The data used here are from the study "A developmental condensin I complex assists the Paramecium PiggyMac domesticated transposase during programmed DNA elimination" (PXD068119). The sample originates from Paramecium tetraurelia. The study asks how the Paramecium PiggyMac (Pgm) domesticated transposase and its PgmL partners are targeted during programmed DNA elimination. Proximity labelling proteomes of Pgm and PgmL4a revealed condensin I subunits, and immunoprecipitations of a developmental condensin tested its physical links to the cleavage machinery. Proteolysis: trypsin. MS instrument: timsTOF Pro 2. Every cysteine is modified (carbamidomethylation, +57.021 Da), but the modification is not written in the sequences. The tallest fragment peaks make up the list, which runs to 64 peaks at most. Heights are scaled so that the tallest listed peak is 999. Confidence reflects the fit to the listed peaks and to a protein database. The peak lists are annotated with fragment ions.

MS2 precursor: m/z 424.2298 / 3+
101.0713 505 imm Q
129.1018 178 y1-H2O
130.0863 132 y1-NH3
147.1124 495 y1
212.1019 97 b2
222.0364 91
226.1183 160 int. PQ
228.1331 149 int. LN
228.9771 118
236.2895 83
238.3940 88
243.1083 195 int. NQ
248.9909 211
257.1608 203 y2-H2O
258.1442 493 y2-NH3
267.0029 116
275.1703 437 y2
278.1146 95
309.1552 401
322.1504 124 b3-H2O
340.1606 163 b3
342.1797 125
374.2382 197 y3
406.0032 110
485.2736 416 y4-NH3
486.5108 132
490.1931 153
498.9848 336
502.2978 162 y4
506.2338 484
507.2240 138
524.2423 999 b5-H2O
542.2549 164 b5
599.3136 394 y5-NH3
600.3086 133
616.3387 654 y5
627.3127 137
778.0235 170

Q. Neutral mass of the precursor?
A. By the relation M = (m/z − 1.00728) × 3, M is 1269.668 Da.

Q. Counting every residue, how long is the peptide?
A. Residues: 11.

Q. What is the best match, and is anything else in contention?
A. NPQTTLNQVQK
Est. probability: 99%
Next best: nothing close